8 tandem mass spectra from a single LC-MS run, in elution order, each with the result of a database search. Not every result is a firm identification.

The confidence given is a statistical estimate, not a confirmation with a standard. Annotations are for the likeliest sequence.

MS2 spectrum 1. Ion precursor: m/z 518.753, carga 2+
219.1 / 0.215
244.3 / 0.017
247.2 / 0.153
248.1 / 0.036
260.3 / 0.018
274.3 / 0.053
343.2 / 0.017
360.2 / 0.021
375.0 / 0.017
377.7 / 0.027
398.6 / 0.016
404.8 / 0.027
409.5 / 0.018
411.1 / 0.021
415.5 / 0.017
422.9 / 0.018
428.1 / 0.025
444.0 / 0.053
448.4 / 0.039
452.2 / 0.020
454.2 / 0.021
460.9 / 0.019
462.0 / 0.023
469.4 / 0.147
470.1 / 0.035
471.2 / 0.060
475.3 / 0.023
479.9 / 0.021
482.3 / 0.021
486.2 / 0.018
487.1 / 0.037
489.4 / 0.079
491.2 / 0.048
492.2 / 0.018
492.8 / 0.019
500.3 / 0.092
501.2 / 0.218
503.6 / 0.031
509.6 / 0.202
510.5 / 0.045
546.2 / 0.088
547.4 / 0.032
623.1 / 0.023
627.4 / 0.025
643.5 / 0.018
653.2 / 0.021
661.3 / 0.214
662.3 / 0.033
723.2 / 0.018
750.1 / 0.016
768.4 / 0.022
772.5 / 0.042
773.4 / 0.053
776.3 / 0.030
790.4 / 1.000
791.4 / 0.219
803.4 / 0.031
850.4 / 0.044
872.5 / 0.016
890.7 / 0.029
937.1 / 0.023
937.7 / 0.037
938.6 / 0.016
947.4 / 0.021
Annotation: 360.2 is y(3), 489.4 is y(4), 546.2 is y(5), 661.3 is y(6), 790.4 is y(7), 469.4 is y(8)^2+, 247.2 is b(2), 491.2 is b(4), 471.2 is y(4)-H2O, 772.5 is y(7)-H2O, 219.1 is a(2), 509.6 is precursor-H2O^2+, 492.2 is b(4) isotope, 662.3 is y(6) isotope
Peptide matches:
  VFEDGENVK | 99%
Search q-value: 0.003

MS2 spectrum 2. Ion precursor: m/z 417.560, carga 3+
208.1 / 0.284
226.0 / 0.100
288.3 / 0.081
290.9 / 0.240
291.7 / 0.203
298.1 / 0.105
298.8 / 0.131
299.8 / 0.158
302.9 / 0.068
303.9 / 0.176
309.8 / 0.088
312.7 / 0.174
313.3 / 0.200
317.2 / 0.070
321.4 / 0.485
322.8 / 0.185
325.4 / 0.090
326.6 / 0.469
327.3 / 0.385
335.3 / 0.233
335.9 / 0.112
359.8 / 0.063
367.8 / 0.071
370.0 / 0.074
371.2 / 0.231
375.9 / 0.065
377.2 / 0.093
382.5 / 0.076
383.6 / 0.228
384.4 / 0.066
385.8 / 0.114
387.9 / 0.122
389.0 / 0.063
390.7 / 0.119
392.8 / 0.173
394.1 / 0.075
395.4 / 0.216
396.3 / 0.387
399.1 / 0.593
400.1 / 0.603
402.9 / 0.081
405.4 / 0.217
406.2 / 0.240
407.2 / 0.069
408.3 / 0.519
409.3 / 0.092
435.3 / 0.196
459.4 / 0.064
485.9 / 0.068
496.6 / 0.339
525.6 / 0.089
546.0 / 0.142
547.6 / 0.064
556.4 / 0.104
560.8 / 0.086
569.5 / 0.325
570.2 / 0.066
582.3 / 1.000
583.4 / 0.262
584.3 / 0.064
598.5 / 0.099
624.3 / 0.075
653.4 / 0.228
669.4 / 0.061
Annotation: 288.3 is y(2), 435.3 is y(3), 582.3 is y(4), 653.4 is y(5), 327.3 is y(5)^2+, 569.5 is y(9)^2+, 371.2 is b(3), 598.5 is b(5), 299.8 is b(5)^2+, 669.4 is b(6), 335.3 is b(6)^2+, 583.4 is y(4) isotope
Peptide matches:
  IKENLAM[Oxidation]M[Oxidation]IR | 99%
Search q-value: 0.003

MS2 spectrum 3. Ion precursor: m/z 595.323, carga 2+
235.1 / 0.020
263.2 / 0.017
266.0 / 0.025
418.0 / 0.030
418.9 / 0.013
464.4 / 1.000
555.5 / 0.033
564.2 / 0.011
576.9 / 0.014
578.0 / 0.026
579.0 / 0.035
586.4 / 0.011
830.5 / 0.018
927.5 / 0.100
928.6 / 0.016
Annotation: 927.5 is y(10), 464.4 is y(10)^2+, 263.2 is b(2), 555.5 is y(5)-NH3, 235.1 is a(2), 928.6 is y(10) isotope
Peptide matches:
  YVPGGSGLNVAR | 60%

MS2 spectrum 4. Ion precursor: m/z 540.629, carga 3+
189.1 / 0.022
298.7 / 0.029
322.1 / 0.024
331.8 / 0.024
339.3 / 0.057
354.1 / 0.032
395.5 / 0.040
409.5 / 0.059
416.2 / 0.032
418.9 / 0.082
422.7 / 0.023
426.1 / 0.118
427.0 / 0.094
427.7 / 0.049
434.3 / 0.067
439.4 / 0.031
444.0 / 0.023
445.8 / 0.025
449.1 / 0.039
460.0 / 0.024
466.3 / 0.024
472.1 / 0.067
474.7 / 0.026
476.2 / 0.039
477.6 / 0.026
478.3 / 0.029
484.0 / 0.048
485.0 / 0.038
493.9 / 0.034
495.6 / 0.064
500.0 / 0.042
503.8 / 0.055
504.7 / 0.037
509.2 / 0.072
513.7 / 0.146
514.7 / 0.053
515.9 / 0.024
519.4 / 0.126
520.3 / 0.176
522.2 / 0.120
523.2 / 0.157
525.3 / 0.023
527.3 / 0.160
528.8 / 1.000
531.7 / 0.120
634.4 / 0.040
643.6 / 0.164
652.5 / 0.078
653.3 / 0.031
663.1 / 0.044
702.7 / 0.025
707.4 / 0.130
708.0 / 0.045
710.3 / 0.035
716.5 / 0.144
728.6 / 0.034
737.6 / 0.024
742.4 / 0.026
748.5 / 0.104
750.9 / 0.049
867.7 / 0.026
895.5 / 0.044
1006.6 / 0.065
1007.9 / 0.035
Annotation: 434.3 is y(4), 634.4 is y(6), 748.5 is y(7), 895.5 is y(8), 652.5 is y(12)^2+, 716.5 is y(13)^2+, 189.1 is b(2), 527.3 is b(5), 493.9 is b(9)^2+, 737.6 is b(14)^2+, 643.6 is y(12)-H2O^2+, 707.4 is y(13)-H2O^2+ or b(7)-H2O
Peptide matches:
  TSKPIPTM[Oxidation]NSLSSLK | 99%
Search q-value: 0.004

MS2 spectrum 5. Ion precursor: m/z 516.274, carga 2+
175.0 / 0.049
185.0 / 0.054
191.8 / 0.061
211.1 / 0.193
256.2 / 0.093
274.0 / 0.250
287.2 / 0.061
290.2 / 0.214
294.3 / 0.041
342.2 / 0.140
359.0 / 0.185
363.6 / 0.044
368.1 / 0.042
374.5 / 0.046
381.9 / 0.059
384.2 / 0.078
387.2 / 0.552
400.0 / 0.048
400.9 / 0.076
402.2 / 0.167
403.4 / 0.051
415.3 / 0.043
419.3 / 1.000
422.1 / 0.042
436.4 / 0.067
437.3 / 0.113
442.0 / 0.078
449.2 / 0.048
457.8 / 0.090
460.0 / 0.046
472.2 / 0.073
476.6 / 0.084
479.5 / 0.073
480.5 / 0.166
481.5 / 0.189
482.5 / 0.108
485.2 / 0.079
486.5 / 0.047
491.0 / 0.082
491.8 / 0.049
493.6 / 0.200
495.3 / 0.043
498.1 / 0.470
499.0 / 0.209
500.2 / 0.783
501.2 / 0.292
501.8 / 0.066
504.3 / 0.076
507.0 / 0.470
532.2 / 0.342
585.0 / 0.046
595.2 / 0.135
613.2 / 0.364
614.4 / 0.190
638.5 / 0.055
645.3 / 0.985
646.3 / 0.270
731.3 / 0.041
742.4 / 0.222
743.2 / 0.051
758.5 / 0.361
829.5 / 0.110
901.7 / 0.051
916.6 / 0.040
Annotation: 290.2 is y(2), 419.3 is y(3), 532.2 is y(4), 645.3 is y(5), 758.5 is y(6), 829.5 is y(7), 415.3 is y(7)^2+, 916.6 is y(8), 274.0 is b(3), 387.2 is b(4), 500.2 is b(5), 613.2 is b(6), 742.4 is b(7), 402.2 is y(3)-NH3, 185.0 is b(2)-H2O, 256.2 is b(3)-H2O, 595.2 is b(6)-H2O, 472.2 is a(5), 507.0 is precursor-H2O^2+, 501.2 is b(5) isotope, 614.4 is b(6) isotope, 646.3 is y(5) isotope
Peptide matches:
  DSALLLEDR | 99%
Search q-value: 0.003

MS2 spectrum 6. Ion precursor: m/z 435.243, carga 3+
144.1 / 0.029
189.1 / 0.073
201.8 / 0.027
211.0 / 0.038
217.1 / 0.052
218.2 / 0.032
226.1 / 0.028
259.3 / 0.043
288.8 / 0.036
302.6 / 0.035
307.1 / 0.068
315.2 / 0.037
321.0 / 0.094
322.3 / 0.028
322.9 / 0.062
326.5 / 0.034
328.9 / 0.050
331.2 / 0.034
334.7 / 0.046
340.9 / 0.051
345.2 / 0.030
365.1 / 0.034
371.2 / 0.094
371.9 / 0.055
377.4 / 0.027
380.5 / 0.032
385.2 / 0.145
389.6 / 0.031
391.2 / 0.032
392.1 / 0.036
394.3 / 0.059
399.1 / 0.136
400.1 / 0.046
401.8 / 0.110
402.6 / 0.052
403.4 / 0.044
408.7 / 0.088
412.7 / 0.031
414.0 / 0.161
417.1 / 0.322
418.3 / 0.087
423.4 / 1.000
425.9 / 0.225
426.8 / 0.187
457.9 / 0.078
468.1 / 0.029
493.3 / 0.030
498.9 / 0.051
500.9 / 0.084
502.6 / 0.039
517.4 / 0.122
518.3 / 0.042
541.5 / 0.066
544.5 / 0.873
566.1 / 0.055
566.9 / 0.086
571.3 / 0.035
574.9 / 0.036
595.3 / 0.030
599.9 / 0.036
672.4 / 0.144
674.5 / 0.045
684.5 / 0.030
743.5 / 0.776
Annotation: 331.2 is y(3), 517.4 is y(5), 500.9 is y(9)^2+, 544.5 is y(10)^2+, 217.1 is b(2), 417.1 is b(4), 371.2 is y(7)-H2O^2+, 399.1 is b(4)-H2O, 385.2 is y(4)-NH3 or b(7)-H2O^2+, 400.1 is b(4)-H2O isotope, 518.3 is y(5) isotope
Peptide matches:
  DTSIKEIDAALK | 99%
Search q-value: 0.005

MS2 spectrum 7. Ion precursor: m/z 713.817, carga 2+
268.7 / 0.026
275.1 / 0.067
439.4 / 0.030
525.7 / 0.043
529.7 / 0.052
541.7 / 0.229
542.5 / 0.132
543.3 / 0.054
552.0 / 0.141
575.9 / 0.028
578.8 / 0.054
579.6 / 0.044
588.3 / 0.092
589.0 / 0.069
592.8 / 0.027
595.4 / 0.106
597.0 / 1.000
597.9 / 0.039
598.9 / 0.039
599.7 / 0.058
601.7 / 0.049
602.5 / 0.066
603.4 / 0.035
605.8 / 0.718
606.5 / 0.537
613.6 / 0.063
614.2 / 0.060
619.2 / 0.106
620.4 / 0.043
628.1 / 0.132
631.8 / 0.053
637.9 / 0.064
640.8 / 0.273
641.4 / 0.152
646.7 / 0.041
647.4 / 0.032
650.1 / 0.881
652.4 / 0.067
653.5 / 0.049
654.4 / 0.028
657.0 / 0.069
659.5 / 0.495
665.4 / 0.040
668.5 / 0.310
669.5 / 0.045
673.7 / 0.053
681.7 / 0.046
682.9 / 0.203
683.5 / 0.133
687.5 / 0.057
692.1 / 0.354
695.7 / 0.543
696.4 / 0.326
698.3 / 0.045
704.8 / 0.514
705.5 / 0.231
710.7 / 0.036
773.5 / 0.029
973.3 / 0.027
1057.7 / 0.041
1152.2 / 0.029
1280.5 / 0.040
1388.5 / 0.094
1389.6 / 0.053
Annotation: none made
Peptide matches: no reliable match

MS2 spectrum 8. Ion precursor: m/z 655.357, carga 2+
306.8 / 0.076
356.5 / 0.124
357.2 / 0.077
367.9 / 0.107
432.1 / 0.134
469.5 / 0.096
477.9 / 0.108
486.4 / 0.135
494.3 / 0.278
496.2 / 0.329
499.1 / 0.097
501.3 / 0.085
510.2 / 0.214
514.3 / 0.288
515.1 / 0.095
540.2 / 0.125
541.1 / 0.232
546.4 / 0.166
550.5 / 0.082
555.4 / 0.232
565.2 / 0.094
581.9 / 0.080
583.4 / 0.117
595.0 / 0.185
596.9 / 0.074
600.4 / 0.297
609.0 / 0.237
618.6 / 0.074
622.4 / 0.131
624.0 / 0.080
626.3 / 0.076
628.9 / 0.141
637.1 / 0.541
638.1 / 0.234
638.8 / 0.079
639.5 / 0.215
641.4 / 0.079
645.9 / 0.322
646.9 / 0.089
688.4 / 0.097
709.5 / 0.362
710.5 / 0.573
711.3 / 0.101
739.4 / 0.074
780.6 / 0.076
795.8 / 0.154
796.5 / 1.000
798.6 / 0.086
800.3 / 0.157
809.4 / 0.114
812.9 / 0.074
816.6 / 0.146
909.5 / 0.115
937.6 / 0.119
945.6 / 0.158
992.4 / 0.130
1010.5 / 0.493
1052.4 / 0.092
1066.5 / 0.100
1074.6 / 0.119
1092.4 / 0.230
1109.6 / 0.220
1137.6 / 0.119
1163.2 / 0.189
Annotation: 494.3 is y(4), 622.4 is y(5), 709.5 is y(6), 796.5 is y(7), 909.5 is y(8), 1010.5 is y(9), 1109.6 is y(10), 555.4 is y(10)^2+, 514.3 is b(5), 688.4 is b(7), 816.6 is b(8), 945.6 is b(9), 496.2 is b(5)-H2O, 583.4 is b(6)-H2O, 798.6 is b(8)-H2O, 1074.6 is b(10)-H2O, 486.4 is a(5), 645.9 is precursor-H2O^2+, 515.1 is b(5) isotope
Peptide matches:
  SIVTLSSQEFAK | 99%
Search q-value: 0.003

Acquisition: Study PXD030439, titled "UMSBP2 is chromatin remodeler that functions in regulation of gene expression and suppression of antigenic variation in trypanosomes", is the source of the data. The sample analysed here came from Trypanosoma brucei. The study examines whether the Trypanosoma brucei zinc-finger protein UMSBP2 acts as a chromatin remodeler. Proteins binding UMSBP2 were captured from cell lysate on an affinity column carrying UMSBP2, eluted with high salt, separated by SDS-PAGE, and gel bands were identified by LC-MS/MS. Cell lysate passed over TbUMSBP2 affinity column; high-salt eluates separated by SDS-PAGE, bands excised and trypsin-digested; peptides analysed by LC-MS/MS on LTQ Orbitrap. The sample: material: cell lysate; treatment: affinity pull-down with TbUMSBP2 bait; extract: high-salt eluate, SDS-PAGE gel band, tryptic digest. Proteins were subjected to digestion with trypsin. Instrument used: LTQ Orbitrap. Fragmentation used: CID. Low-resolution MS/MS; allow 0.5 m/z on fragment masses.